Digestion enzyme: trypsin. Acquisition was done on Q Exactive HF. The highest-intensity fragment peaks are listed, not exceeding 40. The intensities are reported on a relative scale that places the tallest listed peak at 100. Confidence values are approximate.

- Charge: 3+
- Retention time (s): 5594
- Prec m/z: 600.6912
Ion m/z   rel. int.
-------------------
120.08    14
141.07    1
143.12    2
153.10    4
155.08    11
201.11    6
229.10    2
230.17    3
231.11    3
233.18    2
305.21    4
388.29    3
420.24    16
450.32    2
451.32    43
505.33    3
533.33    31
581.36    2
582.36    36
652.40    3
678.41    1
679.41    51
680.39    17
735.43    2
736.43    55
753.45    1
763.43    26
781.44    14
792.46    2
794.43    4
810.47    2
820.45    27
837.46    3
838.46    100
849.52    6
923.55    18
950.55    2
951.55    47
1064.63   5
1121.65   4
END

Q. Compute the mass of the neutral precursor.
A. Result 1799.052 Da; calc: (m/z − 1.00728) × 3.

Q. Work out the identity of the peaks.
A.
451.32 → y1 +K(+304.21)
582.36 → y2 +M
679.41 → y3 +P
736.43 → y4 +G
849.52 → y5 +I
420.24 → b1 +(+304.21)-D
533.33 → b2 +I
680.39 → b3 +F
781.44 → b4 +T
838.46 → b5 +G
951.55 → b6 +L
1064.63 → b7 +I
1121.65 → b8 +G
763.43 → b4-H2O
820.45 → b5-H2O
505.33 → a2
652.40 → a3
753.45 → a4
810.47 → a5
923.55 → a6
155.08 → internal GP
201.11 → internal PM-CO
229.10 → internal PM
120.08 → imm(F)
305.21 → cleaved tag

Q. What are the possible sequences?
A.
  (+304.21)-DIFTGLIGPMK(+304.21) (confidence 99%)

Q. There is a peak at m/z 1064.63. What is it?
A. The signal at m/z 1064.63 is annotated b7: the first 7 residues (DIFTGLI), charge 1+.